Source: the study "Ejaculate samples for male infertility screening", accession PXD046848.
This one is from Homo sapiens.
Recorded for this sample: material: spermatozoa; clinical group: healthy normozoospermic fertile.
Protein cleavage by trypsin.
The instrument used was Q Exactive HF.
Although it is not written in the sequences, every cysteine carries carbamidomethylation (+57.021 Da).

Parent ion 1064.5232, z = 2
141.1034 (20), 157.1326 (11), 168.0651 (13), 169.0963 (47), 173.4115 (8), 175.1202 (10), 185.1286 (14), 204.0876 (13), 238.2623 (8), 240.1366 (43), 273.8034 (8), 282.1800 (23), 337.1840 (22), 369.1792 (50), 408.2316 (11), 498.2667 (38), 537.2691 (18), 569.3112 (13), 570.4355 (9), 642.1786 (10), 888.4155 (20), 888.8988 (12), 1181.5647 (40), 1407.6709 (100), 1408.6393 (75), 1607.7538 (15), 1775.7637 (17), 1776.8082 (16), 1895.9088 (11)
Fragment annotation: {"175.1202": "y_1", "498.2667": "y_4", "569.3112": "y_5", "1181.5647": "y_10", "1407.6709": "y_12", "1607.7538": "y_14", "888.4155": "y_16^2", "185.1286": "b_2", "282.1800": "b_3", "157.1326": "a_2", "141.1034": "int(PA-CO)", "169.0963": "int(PA)", "240.1366": "int(APA)", "369.1792": "int(PAAE)", "537.2691": "int(PAPAAE)"}
Proposed sequence: ALPAPAAEPEPAWEEAPPER - 0.90
Modifications: none; Precursor error: +2.1 ppm; Explained intensity: 67%; Bond coverage: 9 of 19; Source protein: CMT1A duplicated region transcript 15 protein (CDRT15, Q96T59); Residues: 97-116; Organism: Homo sapiens; Observed mass: 2127.032 Da